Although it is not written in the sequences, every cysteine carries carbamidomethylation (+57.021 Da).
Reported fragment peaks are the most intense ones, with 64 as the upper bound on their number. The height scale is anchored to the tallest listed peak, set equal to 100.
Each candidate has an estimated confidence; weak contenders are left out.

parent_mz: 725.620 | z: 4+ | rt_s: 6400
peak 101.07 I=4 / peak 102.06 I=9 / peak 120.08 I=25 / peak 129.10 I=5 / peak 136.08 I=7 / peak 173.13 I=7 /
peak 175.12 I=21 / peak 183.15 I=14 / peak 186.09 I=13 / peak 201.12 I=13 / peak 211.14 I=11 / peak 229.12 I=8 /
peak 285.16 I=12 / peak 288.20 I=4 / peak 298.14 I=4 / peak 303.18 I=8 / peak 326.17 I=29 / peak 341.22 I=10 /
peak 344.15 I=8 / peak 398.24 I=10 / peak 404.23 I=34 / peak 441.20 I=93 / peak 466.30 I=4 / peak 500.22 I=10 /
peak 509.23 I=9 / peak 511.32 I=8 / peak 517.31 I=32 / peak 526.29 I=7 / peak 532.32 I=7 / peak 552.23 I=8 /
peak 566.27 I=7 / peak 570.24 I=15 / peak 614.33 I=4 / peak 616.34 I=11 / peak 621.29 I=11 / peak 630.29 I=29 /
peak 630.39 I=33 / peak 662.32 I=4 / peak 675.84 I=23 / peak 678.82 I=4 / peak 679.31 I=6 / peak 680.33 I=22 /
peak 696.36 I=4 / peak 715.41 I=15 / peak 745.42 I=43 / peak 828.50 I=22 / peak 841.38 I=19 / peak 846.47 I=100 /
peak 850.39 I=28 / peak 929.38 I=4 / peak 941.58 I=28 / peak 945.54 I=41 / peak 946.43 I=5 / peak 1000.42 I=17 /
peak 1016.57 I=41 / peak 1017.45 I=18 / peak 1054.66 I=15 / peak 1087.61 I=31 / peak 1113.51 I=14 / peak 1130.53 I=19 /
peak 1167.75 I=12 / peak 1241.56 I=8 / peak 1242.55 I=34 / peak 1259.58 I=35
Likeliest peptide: QGSLYHEMAIEPLDDIAAVTDILTQR (prob. 99%)
Calculated monoisotopic mass: 2898.4433 Da; Explained intensity: 75%; Bonds covered: 16 of 25; Source protein: Rhotekin (RTKN, Q9BST9); Organism: Homo sapiens; Observed mass: 2898.451 Da
Assignments:
* 175.12 = y1 +R
* 303.18 = y2 +Q
* 404.23 = y3 +T
* 517.31 = y4 +L
* 630.39 = y5 +I
* 745.42 = y6 +D
* 846.47 = y7 +T
* 945.54 = y8 +V
* 1016.57 = y9 +A
* 1087.61 = y10 +A
* 186.09 = b2 +QG
* 1017.45 = b9
* 509.23 = b9(2+)
* 1130.53 = b10 +I
* 1259.58 = b11 +E
* 630.29 = b11(2+)
* 678.82 = b12(2+) +P
* 850.39 = b15(2+) +LDD
* 929.38 = b8-17
* 1000.42 = b9-17
* 500.22 = b9-18(2+)
* 1113.51 = b10-17
* 1241.56 = b11-18
* 1242.55 = b11-17
* 621.29 = b11-18(2+)
* 841.38 = b15-18(2+)
* 101.07 = a1
* 173.13 = internal SL-28
* 183.15 = internal PL-28
* 201.12 = internal SL
* 211.14 = internal PL
* 229.12 = internal LD
* 326.17 = internal PLD
* 344.15 = internal LDD
* 441.20 = internal PLDD
* 102.06 = imm E
* 136.08 = imm Y
* 679.31 = b12(2+) iso1

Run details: The sample derives from Homo sapiens. Experimental condition: material: kidney tissue; method: LC-MS/MS, Q Exactive HF. Enzyme used for proteolysis: trypsin. MS2 fragmentation method: HCD.